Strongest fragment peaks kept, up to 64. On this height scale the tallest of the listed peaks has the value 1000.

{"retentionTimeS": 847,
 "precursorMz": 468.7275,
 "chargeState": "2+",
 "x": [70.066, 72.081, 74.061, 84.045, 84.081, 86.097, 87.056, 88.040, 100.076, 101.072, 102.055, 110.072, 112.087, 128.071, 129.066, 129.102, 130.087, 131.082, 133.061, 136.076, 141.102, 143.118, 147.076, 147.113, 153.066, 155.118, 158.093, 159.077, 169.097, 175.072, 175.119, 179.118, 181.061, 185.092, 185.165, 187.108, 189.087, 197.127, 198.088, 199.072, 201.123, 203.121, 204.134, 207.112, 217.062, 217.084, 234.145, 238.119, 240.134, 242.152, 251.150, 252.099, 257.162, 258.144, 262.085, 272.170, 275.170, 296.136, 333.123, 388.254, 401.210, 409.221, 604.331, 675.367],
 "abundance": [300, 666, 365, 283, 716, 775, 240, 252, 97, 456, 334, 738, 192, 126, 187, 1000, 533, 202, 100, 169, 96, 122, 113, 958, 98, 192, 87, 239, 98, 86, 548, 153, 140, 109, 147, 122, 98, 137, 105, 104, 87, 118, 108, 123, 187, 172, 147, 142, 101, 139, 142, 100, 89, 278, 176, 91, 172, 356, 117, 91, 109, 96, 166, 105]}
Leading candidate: M(ox)NASEIQK, secure
PTMs: oxidation on M1 | Organism: Caenorhabditis elegans | Precursor neutral mass: 935.440 Da | Residues the ladder does not order: M1-N2, S4-E5
What each peak is:
* 84.045 = imm. E-H2O
* 84.081 = imm. K-NH3
* 86.097 = imm. L/I
* 87.056 = imm. N
* 101.072 = imm. Q
* 102.055 = imm. E
* 129.102 = y(1)-H2O
* 130.087 = y(1)-NH3
* 147.113 = y(1)
* 198.088 = b(2)-CH4SO
* 257.162 = y(2)-H2O
* 258.144 = y(2)-NH3
* 262.085 = b(2)
* 275.170 = y(2)
* 333.123 = b(3)
* 388.254 = y(3)
* 604.331 = y(5)
* 675.367 = y(6)

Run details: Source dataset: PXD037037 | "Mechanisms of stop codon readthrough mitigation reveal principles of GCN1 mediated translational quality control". The study's record names Caenorhabditis elegans and Homo sapiens. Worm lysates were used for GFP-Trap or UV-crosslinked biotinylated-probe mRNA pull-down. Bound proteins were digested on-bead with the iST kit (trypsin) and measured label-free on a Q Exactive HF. Enzymatic digestion was performed using trypsin. Note that the data were acquired on Q Exactive HF with HCD fragmentation.